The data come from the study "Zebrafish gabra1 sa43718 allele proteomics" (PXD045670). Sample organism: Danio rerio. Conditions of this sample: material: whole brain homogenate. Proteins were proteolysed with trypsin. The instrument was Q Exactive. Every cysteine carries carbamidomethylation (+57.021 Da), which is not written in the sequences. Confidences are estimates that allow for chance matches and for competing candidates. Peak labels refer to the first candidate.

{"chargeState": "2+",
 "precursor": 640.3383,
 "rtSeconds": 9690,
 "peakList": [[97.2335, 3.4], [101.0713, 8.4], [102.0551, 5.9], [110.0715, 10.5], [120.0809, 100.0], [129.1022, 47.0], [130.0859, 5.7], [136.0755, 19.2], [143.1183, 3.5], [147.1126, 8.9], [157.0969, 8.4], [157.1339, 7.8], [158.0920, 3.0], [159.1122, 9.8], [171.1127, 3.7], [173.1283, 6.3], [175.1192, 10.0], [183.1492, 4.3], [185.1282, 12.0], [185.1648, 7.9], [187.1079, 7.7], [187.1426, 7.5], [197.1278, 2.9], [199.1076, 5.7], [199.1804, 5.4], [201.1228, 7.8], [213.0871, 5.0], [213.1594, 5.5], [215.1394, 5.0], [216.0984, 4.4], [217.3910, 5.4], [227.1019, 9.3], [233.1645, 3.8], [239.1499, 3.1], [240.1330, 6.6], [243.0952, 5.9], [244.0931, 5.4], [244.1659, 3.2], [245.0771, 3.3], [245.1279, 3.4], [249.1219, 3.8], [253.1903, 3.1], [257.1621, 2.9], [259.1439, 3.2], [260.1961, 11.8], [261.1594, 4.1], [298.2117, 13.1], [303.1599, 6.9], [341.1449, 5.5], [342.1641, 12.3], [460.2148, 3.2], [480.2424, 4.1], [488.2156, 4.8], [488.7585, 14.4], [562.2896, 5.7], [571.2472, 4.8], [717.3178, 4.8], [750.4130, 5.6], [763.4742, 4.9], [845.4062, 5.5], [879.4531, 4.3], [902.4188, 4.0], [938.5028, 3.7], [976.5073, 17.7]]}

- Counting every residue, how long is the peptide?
  Peptide length = 11 residues.

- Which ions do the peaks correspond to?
  260.1961: y2 +KL
750.4130: y6
879.4531: y7 +E
976.5073: y8 +P
488.7585: y8++
562.2896: y9++ +F
157.0969: b2 +GV
480.2424: y8-NH3++
129.1022: a2
199.1076: int PE-CO
216.0984: int EN-CO
227.1019: int PE
244.0931: int EN
245.1279: int FP
249.1219: int FT
257.1621: int QK
341.1449: int PEN
488.2156: int FPEN
717.3178: int PENFTQ
101.0713: Imm-Q
102.0551: Imm-E
120.0809: Imm-F

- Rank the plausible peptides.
  GVFPENFTQKL - almost certain, 99%

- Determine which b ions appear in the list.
  b2.

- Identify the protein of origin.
  Bridging integrator 1b (bin1b, A0A2R8QMI5), residues 566 to 576.